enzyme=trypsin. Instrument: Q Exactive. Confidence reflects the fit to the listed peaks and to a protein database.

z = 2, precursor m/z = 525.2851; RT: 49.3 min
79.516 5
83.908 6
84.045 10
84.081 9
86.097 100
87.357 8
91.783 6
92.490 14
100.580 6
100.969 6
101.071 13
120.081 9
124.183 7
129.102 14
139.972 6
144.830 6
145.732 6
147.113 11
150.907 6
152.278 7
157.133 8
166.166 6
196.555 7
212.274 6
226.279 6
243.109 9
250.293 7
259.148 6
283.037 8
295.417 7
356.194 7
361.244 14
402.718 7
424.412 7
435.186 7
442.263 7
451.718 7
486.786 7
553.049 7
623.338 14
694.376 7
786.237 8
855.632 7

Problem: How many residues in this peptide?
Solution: Number of residues: 9.

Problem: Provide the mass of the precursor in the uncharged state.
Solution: A neutral mass of 1048.556 Da follows from (m/z − 1.00728) × 2.

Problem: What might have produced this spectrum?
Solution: INQAFDTLK
Chance of being right: 99%
Other possibilities: none

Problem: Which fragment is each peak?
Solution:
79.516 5 n/a
83.908 6 n/a
84.045 10 Q-NH3 immonium
84.081 9 K-NH3 immonium
86.097 100 L/I immonium
87.357 8 n/a
91.783 6 n/a
92.490 14 n/a
100.580 6 n/a
100.969 6 n/a
101.071 13 Q immonium
120.081 9 F immonium
124.183 7 n/a
129.102 14 y1-H2O
139.972 6 n/a
144.830 6 n/a
145.732 6 n/a
147.113 11 y1
150.907 6 n/a
152.278 7 n/a
157.133 8 n/a
166.166 6 n/a
196.555 7 n/a
212.274 6 n/a
226.279 6 n/a
243.109 9 n/a
250.293 7 n/a
259.148 6 n/a
283.037 8 n/a
295.417 7 n/a
356.194 7 b3
361.244 14 y3
402.718 7 y7-H2O^2
424.412 7 n/a
435.186 7 internal AFDT
442.263 7 n/a
451.718 7 n/a
486.786 7 n/a
553.049 7 n/a
623.338 14 y5
694.376 7 y6
786.237 8 n/a
855.632 7 n/a

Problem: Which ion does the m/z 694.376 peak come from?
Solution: m/z 694.376 = y6; the last 6 residues (AFDTLK), charge 1+.

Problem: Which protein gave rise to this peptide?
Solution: Alcohol dehydrogenase 5-like (LOC115569221, A0A671YHK2), residues 390 to 398.

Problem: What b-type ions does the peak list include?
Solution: b3.